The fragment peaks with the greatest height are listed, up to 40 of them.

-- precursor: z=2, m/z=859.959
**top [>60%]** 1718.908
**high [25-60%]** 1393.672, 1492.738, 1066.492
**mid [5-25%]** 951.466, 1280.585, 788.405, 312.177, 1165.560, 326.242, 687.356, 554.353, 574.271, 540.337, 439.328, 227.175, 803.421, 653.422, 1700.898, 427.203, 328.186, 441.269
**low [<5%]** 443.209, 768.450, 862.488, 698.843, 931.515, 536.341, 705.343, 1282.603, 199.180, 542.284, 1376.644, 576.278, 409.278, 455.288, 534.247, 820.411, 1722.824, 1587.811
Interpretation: LLVLDVDYTLFDHR, probability 99%
Mods: none; Formula: C80H123N19O23; Monoisotopic mass: 1717.9039 Da; Share of listed intensity explained: 91%; Bond coverage: 12 of 13; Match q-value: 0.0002; Observed mass: 1717.903 Da
Assignments:
mz,ion
312.177,y(2)
427.203,y(3)
574.271,y(4)
687.356,y(5)
788.405,y(6)
951.466,y(7)
1066.492,y(8)
1165.560,y(9)
1280.585,y(10)
1393.672,y(11)
1492.738,y(12)
803.421,y(13)^2+
227.175,b(2)
326.242,b(3)
439.328,b(4)
554.353,b(5)
653.422,b(6)
768.450,b(7)
931.515,b(8)
1376.644,y(11)-NH3
1587.811,y(13)-H2O
536.341,b(5)-H2O
199.180,a(2)
1718.908,p
328.186,VLD internal
441.269,LVLD internal
443.209,LDVD internal

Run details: Origin (species): Mus musculus. Conditions of this sample: treatment: proximity-dependent biotinylation of Lima1 interactors; extract: anti-biotin antibody enrichment of biotinylated peptides. Enzyme: trypsin. What were the spectra measured on? timsTOF Pro. Fragment peaks have been charge-reduced to 1+ wherever their charge could be determined.